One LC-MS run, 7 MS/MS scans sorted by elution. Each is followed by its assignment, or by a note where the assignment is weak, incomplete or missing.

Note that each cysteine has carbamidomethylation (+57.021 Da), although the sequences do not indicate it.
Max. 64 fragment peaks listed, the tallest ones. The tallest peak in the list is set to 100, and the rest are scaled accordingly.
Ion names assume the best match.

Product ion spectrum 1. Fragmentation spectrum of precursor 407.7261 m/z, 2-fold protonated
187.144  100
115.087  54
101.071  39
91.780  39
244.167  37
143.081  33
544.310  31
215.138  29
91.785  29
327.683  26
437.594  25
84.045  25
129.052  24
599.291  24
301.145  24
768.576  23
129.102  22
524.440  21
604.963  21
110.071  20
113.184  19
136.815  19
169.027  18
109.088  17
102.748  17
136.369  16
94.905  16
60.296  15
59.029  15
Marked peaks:
mz,ion
84.045,immonium Q-NH3
101.071,immonium Q
129.102,y1-H2O
244.167,y2
Likeliest peptide: KQAQDPK
Match probability: 0.60
Close rivals: anything else (0.40)

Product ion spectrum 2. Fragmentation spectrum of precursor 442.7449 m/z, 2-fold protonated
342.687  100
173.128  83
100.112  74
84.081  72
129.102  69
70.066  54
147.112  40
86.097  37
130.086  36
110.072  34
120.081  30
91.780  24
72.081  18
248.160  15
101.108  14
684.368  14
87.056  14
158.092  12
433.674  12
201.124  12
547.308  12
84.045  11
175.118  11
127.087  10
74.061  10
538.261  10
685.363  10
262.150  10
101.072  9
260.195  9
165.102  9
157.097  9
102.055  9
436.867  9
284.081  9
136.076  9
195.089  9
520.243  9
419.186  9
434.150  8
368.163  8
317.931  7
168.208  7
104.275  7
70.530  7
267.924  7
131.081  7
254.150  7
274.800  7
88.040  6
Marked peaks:
mz,ion
74.061,immonium T
84.081,immonium K-NH3
86.097,immonium L/I
88.040,immonium D
101.108,immonium K
110.072,immonium H
129.102,y1-H2O
130.086,y1-NH3
147.112,y1
173.128,a2
201.124,b2
260.195,y2
342.687,y6²⁺
547.308,y5
684.368,y6
Likeliest peptide: SLHTDALK
Match probability: 0.95
Mass error: -1.2 ppm; Bonds covered: 4 of 7

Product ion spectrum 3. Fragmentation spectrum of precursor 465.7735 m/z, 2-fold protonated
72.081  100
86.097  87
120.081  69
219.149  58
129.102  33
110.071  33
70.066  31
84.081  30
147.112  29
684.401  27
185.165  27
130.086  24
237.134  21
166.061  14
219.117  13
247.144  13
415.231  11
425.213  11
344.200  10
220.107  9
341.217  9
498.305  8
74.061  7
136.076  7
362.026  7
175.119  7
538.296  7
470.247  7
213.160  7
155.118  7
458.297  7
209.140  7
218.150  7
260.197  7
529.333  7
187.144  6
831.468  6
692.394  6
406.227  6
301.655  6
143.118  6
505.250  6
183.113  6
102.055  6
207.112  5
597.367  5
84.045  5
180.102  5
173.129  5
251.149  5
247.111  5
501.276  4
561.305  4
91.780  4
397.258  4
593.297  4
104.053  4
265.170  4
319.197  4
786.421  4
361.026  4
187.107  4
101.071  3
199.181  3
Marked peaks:
mz,ion
72.081,immonium V
74.061,immonium T
84.081,immonium K-NH3
86.097,immonium L/I
110.071,immonium H
120.081,immonium F
129.102,y1-H2O
130.086,y1-NH3
147.112,y1
187.107,int(SV)
219.149,a2
247.144,b2
251.149,int(HI)
260.197,y2
397.258,y3
415.231,b4-H2O
425.213,int(SVTH)
498.305,y4
597.367,y5
684.401,y6
831.468,y7
Likeliest peptide: VFSVTHIK
Match probability: 0.99
Mass error: -1.1 ppm; Bonds covered: 7 of 7

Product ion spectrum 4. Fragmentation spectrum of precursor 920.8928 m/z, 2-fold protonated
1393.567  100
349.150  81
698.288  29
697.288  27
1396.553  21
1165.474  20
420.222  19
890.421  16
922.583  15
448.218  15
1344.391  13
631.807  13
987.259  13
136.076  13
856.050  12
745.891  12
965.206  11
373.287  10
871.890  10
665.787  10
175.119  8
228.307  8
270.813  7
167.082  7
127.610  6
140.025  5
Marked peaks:
mz,ion
136.076,immonium Y
175.119,y1
349.150,b3
420.222,a4
448.218,b4
697.288,y12²⁺
890.421,y8
1165.474,y10
1393.567,y12
Likeliest peptide: YGQVPMCDAGEQCAVR
Match probability: 0.90
Mass error: +0.4 ppm; Bonds covered: 5 of 15

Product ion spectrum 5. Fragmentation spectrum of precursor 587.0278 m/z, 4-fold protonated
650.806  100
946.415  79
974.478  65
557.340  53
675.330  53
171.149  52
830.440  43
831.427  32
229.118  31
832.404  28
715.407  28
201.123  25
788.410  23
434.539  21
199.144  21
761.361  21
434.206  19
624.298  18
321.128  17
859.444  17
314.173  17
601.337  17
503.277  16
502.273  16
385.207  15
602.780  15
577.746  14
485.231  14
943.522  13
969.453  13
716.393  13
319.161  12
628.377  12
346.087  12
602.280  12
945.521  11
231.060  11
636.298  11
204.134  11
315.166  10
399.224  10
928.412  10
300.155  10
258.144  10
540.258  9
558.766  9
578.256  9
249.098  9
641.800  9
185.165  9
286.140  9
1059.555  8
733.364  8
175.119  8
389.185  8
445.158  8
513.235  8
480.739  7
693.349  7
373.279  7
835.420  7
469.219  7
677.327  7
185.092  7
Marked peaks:
mz,ion
258.144,y2-H2O
346.087,int(DDD)
389.185,b3
434.206,y11³⁺
434.539,y11³⁺ iso1
445.158,int(VDDD)
469.219,int(PSFH)
485.231,y8²⁺
502.273,b4
540.258,int(PSFHA)
558.766,y9²⁺
601.337,b5
602.280,y10²⁺
602.780,y10²⁺ iso1
624.298,y5
641.800,y11-H2O²⁺
650.806,y11²⁺
761.361,y6
928.412,b8-H2O
946.415,b8
969.453,y8
Likeliest peptide: KMEIVDDDVPSFHAHGYQEK
Match probability: 0.99
Mass error: +1.1 ppm; Bonds covered: 10 of 19
Apparently also in the isolation window: LDIDSAPITAR, charge 2, m/z 586.32; its peaks: y1 175.119, b2 229.118, y5 557.340, y6 628.377, y7 715.407, y8 830.440, y9 943.522

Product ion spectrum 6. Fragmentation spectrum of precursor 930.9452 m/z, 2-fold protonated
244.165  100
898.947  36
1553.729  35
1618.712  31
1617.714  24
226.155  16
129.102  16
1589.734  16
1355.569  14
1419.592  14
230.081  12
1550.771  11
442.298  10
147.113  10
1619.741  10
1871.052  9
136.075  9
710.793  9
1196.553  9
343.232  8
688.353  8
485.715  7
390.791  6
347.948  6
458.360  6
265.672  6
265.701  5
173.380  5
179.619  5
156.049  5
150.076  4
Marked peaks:
mz,ion
129.102,y1-H2O
136.075,immonium Y
147.113,y1
226.155,y2-H2O
244.165,y2
343.232,y3
442.298,y4
1419.592,b11
1550.771,y13
1617.714,b13
1618.712,b13 iso1
Likeliest peptide: YM(+15.99)ACCLLYRGDVVPK
Match probability: 0.90
Mass error: +1.4 ppm; Bonds covered: 5 of 14

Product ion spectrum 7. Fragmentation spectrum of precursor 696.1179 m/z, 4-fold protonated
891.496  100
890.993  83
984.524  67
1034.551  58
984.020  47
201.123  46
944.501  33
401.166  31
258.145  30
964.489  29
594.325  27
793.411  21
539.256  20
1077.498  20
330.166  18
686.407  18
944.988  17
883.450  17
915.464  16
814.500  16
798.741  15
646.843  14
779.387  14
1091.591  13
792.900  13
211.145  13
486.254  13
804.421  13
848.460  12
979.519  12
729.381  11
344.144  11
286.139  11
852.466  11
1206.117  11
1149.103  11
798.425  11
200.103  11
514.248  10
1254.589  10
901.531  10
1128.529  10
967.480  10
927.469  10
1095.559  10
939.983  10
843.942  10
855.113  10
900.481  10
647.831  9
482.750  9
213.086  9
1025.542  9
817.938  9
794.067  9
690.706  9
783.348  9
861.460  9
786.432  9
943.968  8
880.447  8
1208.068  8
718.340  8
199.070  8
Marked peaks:
mz,ion
201.123,b2
258.145,b3
286.139,int(GID)
330.166,int(DLT)
344.144,int(IDD)
401.166,int(GIDD)
486.254,b5
594.325,y15³⁺
686.407,y6
729.381,y12²⁺
804.421,y21³⁺
814.500,y7
890.993,y15²⁺
891.496,y15²⁺ iso1
984.020,y17²⁺
984.524,y17²⁺ iso1
1025.542,y18-H2O²⁺
1034.551,y18²⁺
1206.117,y21²⁺
Likeliest peptide: TVGIDDLTGEPLIQREDDKPETVIK
Match probability: 0.90
Mass error: -0.7 ppm; Bonds covered: 10 of 24

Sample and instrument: This one is from Mus musculus. Sample conditions: material: retina; genotype: wild type; health: healthy; time: postnatal day 38; setting: dark rearing to postnatal day 28, then cyclic light rearing for 9 days; sex: female. The enzyme used for digestion was trypsin. Fragmentation by HCD; spectra measured on Q Exactive.